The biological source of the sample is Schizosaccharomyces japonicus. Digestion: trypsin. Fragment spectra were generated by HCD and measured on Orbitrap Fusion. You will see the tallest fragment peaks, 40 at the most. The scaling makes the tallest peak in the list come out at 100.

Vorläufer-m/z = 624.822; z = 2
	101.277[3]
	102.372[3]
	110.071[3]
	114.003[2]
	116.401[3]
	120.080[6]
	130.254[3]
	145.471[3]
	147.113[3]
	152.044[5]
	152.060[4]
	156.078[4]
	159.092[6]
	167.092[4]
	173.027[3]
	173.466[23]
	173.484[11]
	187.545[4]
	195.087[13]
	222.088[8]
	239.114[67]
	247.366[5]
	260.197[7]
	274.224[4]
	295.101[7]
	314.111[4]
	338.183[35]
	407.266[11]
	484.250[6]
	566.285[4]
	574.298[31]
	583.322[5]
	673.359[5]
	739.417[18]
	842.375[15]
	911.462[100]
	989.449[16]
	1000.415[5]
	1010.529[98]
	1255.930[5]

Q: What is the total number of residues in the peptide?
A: Residues: 11.

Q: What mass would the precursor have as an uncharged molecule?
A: 1247.629 Da, where the mass equals 2 times (m/z − 1.00728).

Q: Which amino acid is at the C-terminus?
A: K = lysine.

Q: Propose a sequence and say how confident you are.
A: {"THVGDGFQFLK": 0.99}

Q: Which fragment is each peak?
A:
147.113,y1 +K
260.197,y2 +L
407.266,y3 +F
739.417,y6 +GFQ
911.462,y8 +GD
1010.529,y9 +V
574.298,y10++ +H
239.114,b2 +TH
338.183,b3 +V
842.375,b8
989.449,b9 +F
110.071,Imm-H
120.080,Imm-F